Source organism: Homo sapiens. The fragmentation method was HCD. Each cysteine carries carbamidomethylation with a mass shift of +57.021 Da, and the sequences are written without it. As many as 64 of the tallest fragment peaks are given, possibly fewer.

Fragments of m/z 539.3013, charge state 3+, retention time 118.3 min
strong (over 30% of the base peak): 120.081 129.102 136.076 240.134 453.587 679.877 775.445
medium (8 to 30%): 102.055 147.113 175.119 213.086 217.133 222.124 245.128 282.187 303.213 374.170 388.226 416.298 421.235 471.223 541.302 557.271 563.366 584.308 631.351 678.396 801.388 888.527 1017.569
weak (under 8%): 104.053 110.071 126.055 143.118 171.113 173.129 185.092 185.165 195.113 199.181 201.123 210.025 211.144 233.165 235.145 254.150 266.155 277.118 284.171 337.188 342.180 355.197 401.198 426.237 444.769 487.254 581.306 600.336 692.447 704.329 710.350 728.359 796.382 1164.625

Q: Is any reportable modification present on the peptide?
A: No, nothing to report.

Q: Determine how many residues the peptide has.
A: Length: 13 residues.

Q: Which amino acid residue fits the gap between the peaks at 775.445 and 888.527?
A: The two peaks differ by 113.082; this matches leucine or isoleucine (L/I), residue mass 113.084.

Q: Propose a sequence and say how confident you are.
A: EKPPFELPDFIKR
Confidence: very strong, 99%

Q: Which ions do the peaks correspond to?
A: 102.055 [a1], 120.081 [immonium F], 175.119 [y1], 185.092 [PD-CO internal], 195.113 [PP internal], 211.144 [LP internal], 213.086 [PD internal], 217.133 [PF-CO internal], 240.134 [b2-H2O], 245.128 [PF internal], 277.118 [FE internal], 282.187 [y4++], 303.213 [y2], 337.188 [b3-H2O], 342.180 [PPF internal], 355.197 [b3], 374.170 [PFE internal], 388.226 [y6++], 416.298 [y3], 421.235 [y10+++], 444.769 [y7++], 453.587 [y11+++], 471.223 [PPFE internal], 487.254 [PFEL internal], 563.366 [y4], 581.306 [b5-H2O], 584.308 [PPFEL internal], 631.351 [y10++], 678.396 [y5], 679.877 [y11++], 710.350 [b6-H2O], 728.359 [b6], 775.445 [y6], 888.527 [y7], 1017.569 [y8]